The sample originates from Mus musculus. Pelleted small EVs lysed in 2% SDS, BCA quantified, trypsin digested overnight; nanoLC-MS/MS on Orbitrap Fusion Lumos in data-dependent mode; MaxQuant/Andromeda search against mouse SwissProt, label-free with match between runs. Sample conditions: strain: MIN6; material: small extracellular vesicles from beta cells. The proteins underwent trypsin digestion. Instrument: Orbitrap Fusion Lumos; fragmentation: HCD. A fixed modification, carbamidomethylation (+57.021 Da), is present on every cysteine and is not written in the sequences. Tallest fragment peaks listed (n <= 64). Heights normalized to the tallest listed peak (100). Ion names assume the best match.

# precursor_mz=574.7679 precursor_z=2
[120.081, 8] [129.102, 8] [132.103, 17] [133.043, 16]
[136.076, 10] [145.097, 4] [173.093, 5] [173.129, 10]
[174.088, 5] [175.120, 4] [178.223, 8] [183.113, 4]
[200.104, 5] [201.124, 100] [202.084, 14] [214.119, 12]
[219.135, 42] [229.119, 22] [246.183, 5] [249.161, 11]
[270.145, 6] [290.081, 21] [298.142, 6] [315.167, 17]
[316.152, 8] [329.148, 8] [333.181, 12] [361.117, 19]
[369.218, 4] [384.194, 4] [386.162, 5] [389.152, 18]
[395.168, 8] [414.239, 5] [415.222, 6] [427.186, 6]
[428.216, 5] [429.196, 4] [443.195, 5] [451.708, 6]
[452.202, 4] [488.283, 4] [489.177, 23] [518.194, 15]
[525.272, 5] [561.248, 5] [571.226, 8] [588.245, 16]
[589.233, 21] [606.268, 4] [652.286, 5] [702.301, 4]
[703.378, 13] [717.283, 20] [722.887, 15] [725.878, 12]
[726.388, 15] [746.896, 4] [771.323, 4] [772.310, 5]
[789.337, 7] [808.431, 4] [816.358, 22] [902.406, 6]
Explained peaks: 132.103 (y1); 219.135 (y2); 333.181 (y3); 229.119 (b2); 389.152 (b3); 518.194 (b4); 589.233 (b5); 717.283 (b6); 816.358 (b7); 315.167 (y3-H2O); 316.152 (y3-NH3); 414.239 (y4-H2O); 415.222 (y4-NH3); 902.406 (y8-H2O); 571.226 (b5-H2O); 201.124 (a2); 174.088 (internal NS-CO); 200.104 (internal AQ); 202.084 (internal NS); 214.119 (internal VN); 290.081 (internal CE); 329.148 (internal EAQ); 361.117 (internal CEA); 428.216 (internal EAQV); 489.177 (internal CEAQ); 133.043 (immonium C(cam))
Ranked matches:
#1 DICEAQVNSL: 99%
Modified residues: only the fixed ones
Monoisotopic mass: 1147.5179 Da
Matched intensity: 64%
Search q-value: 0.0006
Protein match: Complement C3 (C3, Q2UVX4)
Protein positions: 1155-1164
Precursor neutral mass: 1147.521 Da